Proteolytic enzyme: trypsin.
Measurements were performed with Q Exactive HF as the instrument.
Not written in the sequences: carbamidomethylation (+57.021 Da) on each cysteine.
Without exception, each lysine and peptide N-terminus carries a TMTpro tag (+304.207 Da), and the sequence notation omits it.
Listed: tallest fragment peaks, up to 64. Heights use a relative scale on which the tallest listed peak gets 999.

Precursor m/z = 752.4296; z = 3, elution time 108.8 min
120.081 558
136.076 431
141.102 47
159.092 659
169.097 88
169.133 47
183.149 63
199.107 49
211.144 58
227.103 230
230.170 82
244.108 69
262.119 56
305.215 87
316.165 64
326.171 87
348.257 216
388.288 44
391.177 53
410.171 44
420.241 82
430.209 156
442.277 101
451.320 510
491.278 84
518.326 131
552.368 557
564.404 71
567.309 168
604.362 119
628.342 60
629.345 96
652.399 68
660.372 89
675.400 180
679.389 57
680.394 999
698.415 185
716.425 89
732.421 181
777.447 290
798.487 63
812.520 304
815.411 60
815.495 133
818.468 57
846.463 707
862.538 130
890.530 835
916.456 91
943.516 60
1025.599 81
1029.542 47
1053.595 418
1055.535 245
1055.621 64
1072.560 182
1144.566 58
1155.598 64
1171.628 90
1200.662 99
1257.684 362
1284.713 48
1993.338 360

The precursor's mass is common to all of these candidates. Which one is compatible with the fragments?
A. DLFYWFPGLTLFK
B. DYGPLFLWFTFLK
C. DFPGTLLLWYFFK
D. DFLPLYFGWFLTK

DFLPLYFGWFLTK, labeled D.

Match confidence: 99%
Fragment assignments:
b3 680.39
b5 890.53
imm. W 159.09
imm. F 120.08
y2 552.37
y1 451.32
imm. Y 136.08
b6 1053.60
b8 1257.68
y4 812.52
b4 777.45
b2 567.31
a5 862.54
b7 1200.66
tag ion 305.22
b1 420.24
a6 1025.60
internal-GW 244.11
a3 652.40
y6 1055.62
internal-LP-CO 183.15
internal-LP 211.14
internal-FGW 391.18